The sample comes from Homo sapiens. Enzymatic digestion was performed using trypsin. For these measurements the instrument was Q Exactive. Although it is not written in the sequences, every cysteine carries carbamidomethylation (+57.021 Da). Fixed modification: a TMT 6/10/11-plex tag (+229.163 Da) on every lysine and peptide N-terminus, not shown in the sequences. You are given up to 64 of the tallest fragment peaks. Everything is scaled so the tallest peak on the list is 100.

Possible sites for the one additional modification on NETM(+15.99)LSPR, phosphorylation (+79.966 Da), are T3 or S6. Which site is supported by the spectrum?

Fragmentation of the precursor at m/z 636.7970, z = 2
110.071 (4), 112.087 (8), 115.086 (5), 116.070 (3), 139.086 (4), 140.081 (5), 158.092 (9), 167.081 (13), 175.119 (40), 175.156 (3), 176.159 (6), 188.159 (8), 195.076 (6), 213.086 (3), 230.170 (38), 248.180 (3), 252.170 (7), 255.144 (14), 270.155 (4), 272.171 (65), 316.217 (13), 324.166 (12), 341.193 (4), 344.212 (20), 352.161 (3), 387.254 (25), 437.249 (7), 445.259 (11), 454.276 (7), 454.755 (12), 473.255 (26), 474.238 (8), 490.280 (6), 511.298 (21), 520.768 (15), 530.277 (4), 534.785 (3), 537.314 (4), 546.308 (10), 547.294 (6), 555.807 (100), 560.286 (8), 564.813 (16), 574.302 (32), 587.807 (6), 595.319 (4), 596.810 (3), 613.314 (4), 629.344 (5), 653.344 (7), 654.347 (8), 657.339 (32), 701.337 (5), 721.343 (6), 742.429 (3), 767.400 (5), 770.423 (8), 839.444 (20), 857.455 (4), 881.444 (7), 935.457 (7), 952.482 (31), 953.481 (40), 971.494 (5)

site: S6 | peptide: NETM(+15.99)LS(+79.97)PR. Ion evidence (b3 at 574.302 and b4 at 721.343) fits S6, not T3.

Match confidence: 99%
Peak identities: 175.12 = y1 | 272.17 = y2 | 344.21 = b1 | 473.26 = b2 | 574.30 = b3 | 721.34 = b4 | 158.09 = y1-NH3 | 255.14 = y2-NH3 | 341.19 = y3-H3PO4 | 454.28 = y4-H3PO4 | 657.34 = b4-CH4SO | 770.42 = b5-CH4SO | 316.22 = a1 | 445.26 = a2 | 546.31 = a3 | 587.81 = precursor-H3PO4++ | 112.09 = R-NH3 immonium | 230.17 = cleaved tag